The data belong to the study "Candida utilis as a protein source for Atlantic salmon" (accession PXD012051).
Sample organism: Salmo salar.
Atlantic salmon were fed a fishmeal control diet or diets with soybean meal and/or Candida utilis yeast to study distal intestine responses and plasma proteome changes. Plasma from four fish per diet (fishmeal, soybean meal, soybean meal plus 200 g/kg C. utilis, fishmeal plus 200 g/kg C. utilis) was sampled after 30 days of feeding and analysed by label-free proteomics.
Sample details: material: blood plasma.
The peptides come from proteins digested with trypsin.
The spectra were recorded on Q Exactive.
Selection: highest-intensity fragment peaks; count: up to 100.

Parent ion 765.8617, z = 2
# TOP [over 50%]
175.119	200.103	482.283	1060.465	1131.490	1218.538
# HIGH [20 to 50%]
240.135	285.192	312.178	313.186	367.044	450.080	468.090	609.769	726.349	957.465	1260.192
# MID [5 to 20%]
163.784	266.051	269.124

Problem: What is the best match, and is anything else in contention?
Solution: AAGLSACCKEDAVHR
Match confidence: firm

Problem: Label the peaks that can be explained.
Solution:
y1 175.119
y2 312.178
y4 482.283
y6 726.349
y8 957.465
y9 1060.465
y10 1131.490
y11 1218.538
y11^2 609.769
b3 200.103
b4 313.186
a4 285.192

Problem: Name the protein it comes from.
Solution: Albumin 1 (alb1, P21848), residues 292 to 306; the same sequence is also encoded elsewhere (other genes: 1).

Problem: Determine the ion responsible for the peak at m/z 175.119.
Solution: The ion y1 gives the peak at m/z 175.119; it corresponds to the last residue (R), charge 1+.

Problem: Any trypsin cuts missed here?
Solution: It contains 1, located after K9.

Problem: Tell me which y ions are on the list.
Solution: y1, y2, y4, y6, y8, y9, y10 and y11.